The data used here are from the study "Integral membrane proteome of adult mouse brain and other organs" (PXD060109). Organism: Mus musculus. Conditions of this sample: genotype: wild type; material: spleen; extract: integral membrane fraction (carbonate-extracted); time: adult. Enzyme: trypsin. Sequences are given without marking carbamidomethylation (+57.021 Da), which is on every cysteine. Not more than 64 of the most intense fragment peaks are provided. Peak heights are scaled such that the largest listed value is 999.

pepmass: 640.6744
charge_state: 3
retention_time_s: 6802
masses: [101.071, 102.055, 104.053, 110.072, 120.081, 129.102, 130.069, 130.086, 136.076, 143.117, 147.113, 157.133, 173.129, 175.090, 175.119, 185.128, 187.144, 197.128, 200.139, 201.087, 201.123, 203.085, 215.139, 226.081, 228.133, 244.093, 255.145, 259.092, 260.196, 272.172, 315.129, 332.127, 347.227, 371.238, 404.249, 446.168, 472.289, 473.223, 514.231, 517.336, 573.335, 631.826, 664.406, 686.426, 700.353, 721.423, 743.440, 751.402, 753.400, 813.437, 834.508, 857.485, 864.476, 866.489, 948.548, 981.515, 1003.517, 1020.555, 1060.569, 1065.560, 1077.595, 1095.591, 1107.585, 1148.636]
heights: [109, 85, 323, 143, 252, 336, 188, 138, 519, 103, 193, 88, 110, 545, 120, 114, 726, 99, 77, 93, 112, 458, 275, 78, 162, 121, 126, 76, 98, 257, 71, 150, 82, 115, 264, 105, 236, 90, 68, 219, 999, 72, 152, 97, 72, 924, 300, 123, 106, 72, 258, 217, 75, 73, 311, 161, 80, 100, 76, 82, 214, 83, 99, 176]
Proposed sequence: TLEELNLSYNGITTVPR (99%)
Formula: C84H138N22O29 | Calculated monoisotopic mass: 1919.0000 Da | Precursor error: +0.7 ppm | Explained intensity: 39% | Species: Mus musculus | Neutral mass: 1919.001 Da | Order not fixed by the main ion series: T1-L2, L5-N6
Identified fragments:
573.34 → y5
187.14 → a2
136.08 → imm Y
743.44 → y7
215.14 → b2
272.17 → y2
472.29 → y4
857.49 → y8
228.13 → y4-NH3 2+
255.15 → y2-NH3
175.12 → y1
371.24 → y3
1020.56 → y9
1107.59 → y10
197.13 → b2-H2O
686.43 → y6
473.22 → b4
102.06 → imm E
1003.52 → y9-NH3
700.35 → b6
813.44 → b7